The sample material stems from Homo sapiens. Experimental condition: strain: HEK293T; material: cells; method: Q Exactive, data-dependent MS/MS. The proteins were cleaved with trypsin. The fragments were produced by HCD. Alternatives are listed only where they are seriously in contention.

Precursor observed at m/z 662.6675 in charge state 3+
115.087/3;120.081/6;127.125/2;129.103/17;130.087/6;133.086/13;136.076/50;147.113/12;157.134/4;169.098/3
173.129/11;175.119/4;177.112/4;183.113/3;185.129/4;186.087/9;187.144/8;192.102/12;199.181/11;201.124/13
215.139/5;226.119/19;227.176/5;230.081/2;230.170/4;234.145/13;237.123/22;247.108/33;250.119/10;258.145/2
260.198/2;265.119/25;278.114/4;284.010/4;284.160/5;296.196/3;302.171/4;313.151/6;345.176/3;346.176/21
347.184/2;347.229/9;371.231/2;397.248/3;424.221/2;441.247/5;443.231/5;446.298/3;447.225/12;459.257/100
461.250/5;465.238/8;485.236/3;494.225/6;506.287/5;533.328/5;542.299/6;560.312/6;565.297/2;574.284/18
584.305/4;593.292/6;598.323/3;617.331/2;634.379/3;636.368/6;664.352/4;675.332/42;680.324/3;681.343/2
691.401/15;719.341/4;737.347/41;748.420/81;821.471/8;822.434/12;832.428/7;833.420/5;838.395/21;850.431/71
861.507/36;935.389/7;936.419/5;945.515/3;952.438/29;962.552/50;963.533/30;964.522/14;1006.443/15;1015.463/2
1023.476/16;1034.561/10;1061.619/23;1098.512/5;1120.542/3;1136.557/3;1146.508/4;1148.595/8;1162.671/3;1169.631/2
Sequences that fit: {"KYSDVSGLLANYTDPQSK": 0.99}
Elemental formula: C87H136N22O31; Monoisotopic mass: 1984.9742 Da; Error: +3.3 ppm; Intensity explained: 49%; Bond coverage: 13 of 17; Organism: Homo sapiens; Order not fixed by the main ion series: K1-D4, P15-Q16
Identified fragments: [(147.11, "y1"), (234.15, "y2"), (459.26, "y4"), (574.28, "y5"), (675.33, "y6"), (838.40, "y7"), (952.44, "y8"), (1023.48, "y9"), (1136.56, "y10"), (494.23, "b4"), (593.29, "b5"), (680.32, "b6"), (737.35, "b7"), (850.43, "b8"), (1034.56, "b10"), (1148.60, "b11"), (129.10, "y1-H2O"), (130.09, "y1-NH3"), (345.18, "y3-NH3"), (441.25, "y4-H2O"), (1006.44, "y9-NH3"), (719.34, "b7-H2O"), (832.43, "b8-H2O"), (565.30, "a5"), (822.43, "a8"), (157.13, "internal LA-CO"), (185.13, "internal LA"), (186.09, "internal AN"), (199.18, "internal LL-CO"), (226.12, "internal PQ"), (227.18, "internal LL"), (250.12, "internal NY-CO"), (258.15, "internal SGL"), (278.11, "internal NY"), (313.15, "internal PQS"), (371.23, "internal SGLL"), (136.08, "immonium Y")]
Further peaks fit a co-eluting peptide: YTVTLGGTSVTVK, charge 2, m/z 663.37; its peaks: b2 265.12, y3 347.23, y4 446.30, b4 465.24, y5 533.33, y6 634.38, y7 691.40, y8 748.42, y9 861.51, y10 962.55, y11 1061.62, y12 1162.67